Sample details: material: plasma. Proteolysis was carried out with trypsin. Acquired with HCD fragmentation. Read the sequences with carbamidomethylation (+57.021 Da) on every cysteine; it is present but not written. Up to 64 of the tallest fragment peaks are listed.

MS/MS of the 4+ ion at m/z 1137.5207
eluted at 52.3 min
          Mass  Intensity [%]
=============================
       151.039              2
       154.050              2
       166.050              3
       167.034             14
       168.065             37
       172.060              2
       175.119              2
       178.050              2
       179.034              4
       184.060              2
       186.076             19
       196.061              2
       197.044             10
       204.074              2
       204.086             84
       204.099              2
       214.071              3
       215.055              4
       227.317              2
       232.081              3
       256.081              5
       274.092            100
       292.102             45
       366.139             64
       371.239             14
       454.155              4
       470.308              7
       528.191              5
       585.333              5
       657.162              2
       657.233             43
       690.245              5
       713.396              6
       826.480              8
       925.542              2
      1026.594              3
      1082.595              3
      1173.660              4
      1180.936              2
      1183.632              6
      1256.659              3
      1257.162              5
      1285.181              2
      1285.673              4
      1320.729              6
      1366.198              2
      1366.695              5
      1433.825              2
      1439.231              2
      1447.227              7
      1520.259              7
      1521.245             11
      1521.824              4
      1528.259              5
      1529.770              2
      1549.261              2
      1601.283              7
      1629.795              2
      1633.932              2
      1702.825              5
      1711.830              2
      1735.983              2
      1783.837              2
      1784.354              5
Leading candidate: VSNQTLSLFFTVLQDVPVR with an N-glycan of about 2384 Da, composition not settled - probable, 90%
Measured neutral mass: 4546.054 Da
Marked peaks:
ion	m/z
HexNAc-2H2O	168.065
y1	175.119
HexNAc-H2O	186.076
HexNAc	204.086
NeuAc-H2O	274.092
NeuAc	292.102
HexHexNAc	366.139
y3	371.239
y4	470.308
Hex2HexNAc	528.191
y5	585.333
HexHexNAcNeuAc	657.233
y6	713.396
y7	826.480
y8	925.542
y9	1026.594
y10	1173.660
Y1^2	1183.632
Y1+Fuc^2	1256.659
Y1+Fuc^2 iso1	1257.162
Y2^2	1285.181
Y2^2 iso1	1285.673
y11	1320.729
Y3^2	1366.198
Y3^2 iso1	1366.695
y12	1433.825
Y4^2	1447.227
Y5^2	1528.259
y14	1633.932